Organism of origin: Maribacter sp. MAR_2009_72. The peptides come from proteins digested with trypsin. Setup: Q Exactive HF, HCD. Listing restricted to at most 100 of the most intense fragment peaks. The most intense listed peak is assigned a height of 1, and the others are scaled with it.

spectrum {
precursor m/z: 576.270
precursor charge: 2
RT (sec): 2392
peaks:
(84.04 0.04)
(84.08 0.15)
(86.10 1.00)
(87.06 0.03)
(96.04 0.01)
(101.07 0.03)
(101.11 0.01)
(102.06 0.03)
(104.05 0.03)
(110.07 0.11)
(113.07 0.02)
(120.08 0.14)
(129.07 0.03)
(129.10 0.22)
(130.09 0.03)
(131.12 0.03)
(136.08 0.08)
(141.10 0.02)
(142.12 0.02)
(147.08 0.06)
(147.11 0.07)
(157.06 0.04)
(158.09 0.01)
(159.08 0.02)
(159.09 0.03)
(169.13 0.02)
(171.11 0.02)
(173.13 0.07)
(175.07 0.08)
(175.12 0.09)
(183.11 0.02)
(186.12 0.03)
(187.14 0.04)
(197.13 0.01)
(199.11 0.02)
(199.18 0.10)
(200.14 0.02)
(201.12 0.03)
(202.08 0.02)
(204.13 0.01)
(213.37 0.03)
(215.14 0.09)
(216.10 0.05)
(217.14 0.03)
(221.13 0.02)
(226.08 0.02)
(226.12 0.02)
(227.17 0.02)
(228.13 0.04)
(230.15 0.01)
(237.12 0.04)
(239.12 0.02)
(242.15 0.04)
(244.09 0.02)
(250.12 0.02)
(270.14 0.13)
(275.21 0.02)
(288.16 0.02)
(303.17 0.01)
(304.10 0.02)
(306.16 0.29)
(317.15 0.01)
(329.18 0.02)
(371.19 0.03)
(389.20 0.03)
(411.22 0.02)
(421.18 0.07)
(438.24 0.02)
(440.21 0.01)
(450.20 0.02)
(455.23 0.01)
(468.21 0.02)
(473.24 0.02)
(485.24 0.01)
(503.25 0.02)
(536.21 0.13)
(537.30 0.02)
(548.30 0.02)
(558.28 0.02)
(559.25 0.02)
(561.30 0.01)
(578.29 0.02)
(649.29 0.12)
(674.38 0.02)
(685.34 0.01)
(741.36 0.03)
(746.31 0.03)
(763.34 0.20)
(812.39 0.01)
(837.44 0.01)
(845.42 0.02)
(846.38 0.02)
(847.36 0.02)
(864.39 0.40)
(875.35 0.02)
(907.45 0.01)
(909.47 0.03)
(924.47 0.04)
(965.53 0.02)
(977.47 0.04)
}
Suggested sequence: SSITNLDDMR
Est. probability: 0.99
Mods: none | Chemical formula: C45H78N14O19S | Intensity explained: 61% | Backbone bonds with an ion: 8 of 9 | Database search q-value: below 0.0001 | Stretches of unproven order: none
Peaks accounted for: 175.12 (y1) | 306.16 (y2) | 421.18 (y3) | 536.21 (y4) | 649.29 (y5) | 763.34 (y6) | 864.39 (y7) | 977.47 (y8) | 175.07 (b2) | 288.16 (b3) | 389.20 (b4) | 503.25 (b5) | 846.38 (b8) | 158.09 (y1-17) | 746.31 (y6-17) | 847.36 (y7-17) | 157.06 (b2-18) | 270.14 (b3-18) | 371.19 (b4-18) | 485.24 (b5-18) | 147.08 (a2) | 173.13 (int. SI-28) | 183.11 (int. SI-18) | 187.14 (int. IT-28) | 197.13 (int. IT-18) | 200.14 (int. NL-28) | 201.12 (int. SI) | 215.14 (int. IT) | 216.10 (int. TN) | 228.13 (int. NL) | 329.18 (int. ITN) | 86.10 (imm(L/I)) | 87.06 (imm(N)) | 104.05 (imm(M))